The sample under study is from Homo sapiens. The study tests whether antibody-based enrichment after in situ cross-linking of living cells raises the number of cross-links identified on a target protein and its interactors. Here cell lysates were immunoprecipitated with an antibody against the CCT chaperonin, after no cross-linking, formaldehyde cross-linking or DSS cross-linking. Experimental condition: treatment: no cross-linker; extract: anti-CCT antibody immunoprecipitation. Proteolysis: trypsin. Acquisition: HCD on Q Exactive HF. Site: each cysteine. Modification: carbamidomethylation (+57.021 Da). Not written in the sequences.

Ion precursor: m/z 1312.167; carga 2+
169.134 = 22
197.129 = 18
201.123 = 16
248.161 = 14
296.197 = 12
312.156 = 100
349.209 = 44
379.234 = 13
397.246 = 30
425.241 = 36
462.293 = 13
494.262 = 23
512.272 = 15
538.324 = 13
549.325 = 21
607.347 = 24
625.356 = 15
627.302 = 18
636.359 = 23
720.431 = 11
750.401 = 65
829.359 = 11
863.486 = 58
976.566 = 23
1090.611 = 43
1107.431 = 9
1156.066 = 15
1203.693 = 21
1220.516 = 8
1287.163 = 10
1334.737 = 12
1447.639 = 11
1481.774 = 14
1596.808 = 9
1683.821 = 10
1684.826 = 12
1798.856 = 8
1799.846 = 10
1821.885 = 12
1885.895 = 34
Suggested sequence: ISIPVDISDSDM[Oxidation]MLNIINSSITTK (0.95) / ISIPVDISDSDMM[Oxidation]LNIINSSITTK (0.05)
Modified residues: oxidation on M12; Calculated monoisotopic mass: 2622.3132 Da; Explained intensity: 87%; Cleavages seen: 18 of 23; Neutral mass: 2622.319 Da
Labelled peaks, taking the likeliest candidate: 169.134 PV-CO internal; 197.129 PV internal; 201.123 b2; 248.161 y2; 296.197 b3-H2O; 312.156 PVD internal; 349.209 y3; 397.246 SIPV internal; 425.241 IPVD internal; 462.293 y4; 512.272 PVDIS internal; 549.325 y5; 607.347 b6-H2O; 625.356 b6; 627.302 PVDISD internal; 636.359 y6; 720.431 b7-H2O; 750.401 y7; 863.486 y8; 976.566 y9; 1090.611 y10; 1203.693 y11; 1334.737 y12; 1481.774 y13; 1596.808 y14; 1683.821 y15; 1684.826 y15 isotope; 1798.856 y16; 1799.846 y16 isotope; 1821.885 y17-CH4SO; 1885.895 y17